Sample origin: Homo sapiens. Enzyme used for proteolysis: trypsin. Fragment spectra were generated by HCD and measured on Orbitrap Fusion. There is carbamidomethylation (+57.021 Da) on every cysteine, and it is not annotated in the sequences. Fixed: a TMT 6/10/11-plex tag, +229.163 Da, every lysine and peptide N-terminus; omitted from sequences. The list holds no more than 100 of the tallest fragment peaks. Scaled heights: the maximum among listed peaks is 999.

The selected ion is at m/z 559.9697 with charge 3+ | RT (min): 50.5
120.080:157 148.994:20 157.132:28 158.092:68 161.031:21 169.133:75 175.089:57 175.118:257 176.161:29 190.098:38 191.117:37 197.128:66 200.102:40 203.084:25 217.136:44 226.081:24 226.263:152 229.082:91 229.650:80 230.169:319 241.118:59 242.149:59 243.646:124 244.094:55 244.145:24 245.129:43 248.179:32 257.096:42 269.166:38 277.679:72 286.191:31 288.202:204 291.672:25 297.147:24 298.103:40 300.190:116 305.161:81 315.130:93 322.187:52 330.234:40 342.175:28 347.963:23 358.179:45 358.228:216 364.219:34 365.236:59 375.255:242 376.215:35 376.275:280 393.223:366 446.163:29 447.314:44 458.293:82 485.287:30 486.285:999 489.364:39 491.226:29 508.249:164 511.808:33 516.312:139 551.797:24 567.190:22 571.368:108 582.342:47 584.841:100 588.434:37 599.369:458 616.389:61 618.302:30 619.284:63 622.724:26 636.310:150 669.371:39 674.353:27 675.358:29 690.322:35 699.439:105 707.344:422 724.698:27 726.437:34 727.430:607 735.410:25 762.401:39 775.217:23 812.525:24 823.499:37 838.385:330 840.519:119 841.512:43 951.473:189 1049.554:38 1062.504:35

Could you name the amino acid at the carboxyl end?
Arginine, symbol R.

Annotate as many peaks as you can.
y1 175.118
y2 322.187
y3 393.223
y4 508.249
y5 636.310
y6 707.344
y7 838.385
y8 951.473
b1 358.228
b2 486.285
b3 599.369
b4 727.430
b5 840.519
y1-NH3 158.092
y2-NH3 305.161
y4-NH3 491.226
y5-H2O 618.302
y5-NH3 619.284
y6-NH3 690.322
y9-NH3 1062.504
b3-NH3 582.342
a1 330.234
a2 458.293
a3 571.368
int. MA-CO 175.089
int. AQ 200.102
int. MA 203.084
int. LM-CO 217.136
int. QL 242.149
int. QD 244.094
int. LM 245.129
int. AQD 315.130
imm F 120.080
intact tag 230.169

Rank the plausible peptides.
1. QQLQLMAQDAFR (confidence 99%)

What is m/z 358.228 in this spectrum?
Peak m/z 358.228 -> b1: the first residue (Q), charge 1+.

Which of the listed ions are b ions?
b1, b2, b3, b4 and b5.

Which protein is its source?
Death domain-associated protein 6 (DAXX, Q9UER7), residues 307 to 318.